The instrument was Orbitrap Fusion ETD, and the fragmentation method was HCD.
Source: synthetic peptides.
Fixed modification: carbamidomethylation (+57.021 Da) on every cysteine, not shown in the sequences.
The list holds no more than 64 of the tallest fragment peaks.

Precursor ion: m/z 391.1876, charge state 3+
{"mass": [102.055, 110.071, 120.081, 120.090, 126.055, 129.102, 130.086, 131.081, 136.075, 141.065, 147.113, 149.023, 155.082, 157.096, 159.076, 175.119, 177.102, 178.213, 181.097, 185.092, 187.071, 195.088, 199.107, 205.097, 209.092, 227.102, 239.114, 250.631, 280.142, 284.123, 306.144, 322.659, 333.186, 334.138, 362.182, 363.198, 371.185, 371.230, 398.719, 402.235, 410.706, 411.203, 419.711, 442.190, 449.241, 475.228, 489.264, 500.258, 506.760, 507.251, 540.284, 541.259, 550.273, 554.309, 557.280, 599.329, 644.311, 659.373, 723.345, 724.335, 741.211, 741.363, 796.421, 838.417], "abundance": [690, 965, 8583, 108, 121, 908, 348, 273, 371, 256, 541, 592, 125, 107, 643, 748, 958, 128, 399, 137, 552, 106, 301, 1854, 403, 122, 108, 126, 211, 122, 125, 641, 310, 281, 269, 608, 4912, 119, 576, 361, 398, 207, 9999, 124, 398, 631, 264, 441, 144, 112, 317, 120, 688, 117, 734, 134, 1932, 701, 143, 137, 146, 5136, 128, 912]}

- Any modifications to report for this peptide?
  No, there is none to report.

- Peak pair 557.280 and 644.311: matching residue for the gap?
  Peak-to-peak difference 87.031; matches serine (S), residue mass 87.032.

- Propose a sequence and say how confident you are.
  1. FGEPPSGHSTR (prob. 0.99)

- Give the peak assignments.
  immonium E	102.055
immonium H	110.071
immonium F	120.081
internal-PS-28	157.096
internal-GE-28	159.076
y1	175.119
a2	177.102
internal-PS	185.092
internal-GE	187.071
internal-GH	195.088
internal-EP-28	199.107
b2	205.097
internal-EP-18	209.092
internal-EP	227.102
y4^2	250.631
y8^3	280.142
internal-GEP	284.123
a3	306.144
y6^2	322.659
b3	334.138
y7-18^2	362.182
y3	363.198
y7^2	371.185
y8-18^2	410.706
y8-17^2	411.203
y8^2	419.711
y9-18^2	475.228
y4	500.258
y5	557.280
y6	644.311
y7-17	724.335
y7	741.363
y8	838.417